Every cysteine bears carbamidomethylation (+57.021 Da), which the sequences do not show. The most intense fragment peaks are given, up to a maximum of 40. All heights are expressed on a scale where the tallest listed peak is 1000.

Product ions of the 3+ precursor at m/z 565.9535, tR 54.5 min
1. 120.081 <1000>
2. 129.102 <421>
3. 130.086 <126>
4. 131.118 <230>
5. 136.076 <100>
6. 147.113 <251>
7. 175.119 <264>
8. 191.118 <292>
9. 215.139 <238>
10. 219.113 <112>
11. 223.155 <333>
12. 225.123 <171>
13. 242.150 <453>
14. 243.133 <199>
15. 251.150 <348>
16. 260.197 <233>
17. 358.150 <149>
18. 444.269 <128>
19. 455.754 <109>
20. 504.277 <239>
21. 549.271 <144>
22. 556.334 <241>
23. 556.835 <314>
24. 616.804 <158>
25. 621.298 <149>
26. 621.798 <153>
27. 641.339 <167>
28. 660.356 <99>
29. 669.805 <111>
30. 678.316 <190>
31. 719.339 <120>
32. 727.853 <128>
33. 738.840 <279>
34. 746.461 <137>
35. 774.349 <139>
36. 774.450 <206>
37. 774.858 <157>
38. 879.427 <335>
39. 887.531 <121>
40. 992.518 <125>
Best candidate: IQVNGSGGDNLHSLER, 0.90
PTMs: none
Molecular formula: C69H114N24O26
Monoisotopic mass: 1694.8336 Da
Precursor mass error: +3.0 ppm
Intensity explained: 26%
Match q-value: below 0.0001
Protein: AIMP2 thioredoxin-like domain-containing protein (NEMVEDRAFT_v1g240787, A7RUH6)
Protein's organism: Nematostella vectensis
Measured neutral mass: 1694.839 Da
Matched peaks: 175.119 is y1, 225.123 is b2-NH3, 242.150 is b2, 504.277 is y4, 549.271 is y10²⁺, 621.298 is y12²⁺, 621.798 is y12²⁺ 13C, 641.339 is y5, 669.805 is y13-NH3²⁺, 678.316 is y13²⁺, 719.339 is y14-NH3²⁺, 727.853 is y14²⁺

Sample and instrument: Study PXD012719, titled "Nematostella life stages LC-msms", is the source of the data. Taxonomy: Nematostella vectensis. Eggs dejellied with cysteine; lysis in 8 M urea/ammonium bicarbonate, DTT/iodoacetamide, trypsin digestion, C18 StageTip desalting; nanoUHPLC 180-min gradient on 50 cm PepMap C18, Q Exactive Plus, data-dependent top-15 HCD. The enzyme used for digestion was trypsin. Fragmentation technique: HCD.